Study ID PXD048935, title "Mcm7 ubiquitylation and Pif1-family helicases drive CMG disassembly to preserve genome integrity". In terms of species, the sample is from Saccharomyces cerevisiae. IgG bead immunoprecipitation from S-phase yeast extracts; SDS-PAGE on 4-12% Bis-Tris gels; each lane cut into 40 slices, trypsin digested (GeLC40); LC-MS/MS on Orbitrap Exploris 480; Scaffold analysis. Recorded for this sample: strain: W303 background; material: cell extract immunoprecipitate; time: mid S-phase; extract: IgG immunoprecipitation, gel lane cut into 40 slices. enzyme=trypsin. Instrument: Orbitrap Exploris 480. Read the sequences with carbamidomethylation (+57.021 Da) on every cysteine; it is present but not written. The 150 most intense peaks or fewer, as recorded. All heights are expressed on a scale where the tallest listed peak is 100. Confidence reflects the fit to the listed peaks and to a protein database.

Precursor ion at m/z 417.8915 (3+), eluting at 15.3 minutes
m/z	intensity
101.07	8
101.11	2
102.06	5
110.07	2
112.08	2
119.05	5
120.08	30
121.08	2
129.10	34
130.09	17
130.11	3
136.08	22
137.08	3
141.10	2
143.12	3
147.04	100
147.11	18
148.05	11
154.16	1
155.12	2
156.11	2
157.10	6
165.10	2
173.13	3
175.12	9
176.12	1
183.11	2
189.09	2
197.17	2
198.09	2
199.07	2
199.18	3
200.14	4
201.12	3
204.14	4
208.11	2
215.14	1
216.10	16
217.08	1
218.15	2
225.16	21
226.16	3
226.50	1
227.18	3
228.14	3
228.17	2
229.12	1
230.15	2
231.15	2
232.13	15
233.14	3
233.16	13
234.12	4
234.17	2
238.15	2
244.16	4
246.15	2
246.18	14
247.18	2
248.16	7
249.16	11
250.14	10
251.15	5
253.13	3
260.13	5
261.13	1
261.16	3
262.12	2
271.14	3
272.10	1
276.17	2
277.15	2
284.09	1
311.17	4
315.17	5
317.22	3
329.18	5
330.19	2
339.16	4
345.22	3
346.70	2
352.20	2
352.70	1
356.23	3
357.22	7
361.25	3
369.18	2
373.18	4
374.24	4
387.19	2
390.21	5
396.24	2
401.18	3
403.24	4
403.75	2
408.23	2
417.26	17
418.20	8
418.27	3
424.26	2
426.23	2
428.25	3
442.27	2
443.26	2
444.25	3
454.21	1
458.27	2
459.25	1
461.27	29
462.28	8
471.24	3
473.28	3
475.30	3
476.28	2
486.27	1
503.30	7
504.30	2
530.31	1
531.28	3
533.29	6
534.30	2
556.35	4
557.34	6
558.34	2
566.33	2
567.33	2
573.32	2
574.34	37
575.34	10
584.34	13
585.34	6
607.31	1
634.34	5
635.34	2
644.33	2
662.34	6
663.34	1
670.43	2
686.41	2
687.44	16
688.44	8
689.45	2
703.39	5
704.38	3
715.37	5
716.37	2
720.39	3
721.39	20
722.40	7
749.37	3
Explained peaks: 101.11 (a1), 102.06 (immonium E), 120.08 (immonium F), 121.08 (immonium F 13C), 129.10 (y1-H2O), 130.09 (y1-NH3), 130.11 (y1-H2O 13C), 147.11 (y1), 230.15 (y2-H2O), 248.16 (y2), 276.17 (b2), 361.25 (y3), 373.18 (b3-NH3), 390.21 (b3), 458.27 (y4-H2O), 459.25 (y4-NH3), 475.30 (a4), 476.28 (y4), 486.27 (b4-NH3), 503.30 (b4), 504.30 (b4 13C), 533.29 (y5), 534.30 (y5 13C), 644.33 (y6-H2O), 662.34 (y6), 663.34 (y6 13C), 749.37 (y7)
First choice: KFNISEGDITK
Posterior probability: 0.99
Mods: none
Formula: C55H90N14O19
Intensity explained: 20%
Bonds covered: 9 of 10
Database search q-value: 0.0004
Source protein: Topoisomerase 1-associated factor 1 (TOF1, P53840)
Observed mass: 1250.653 Da
Stretches of unproven order: K1-F2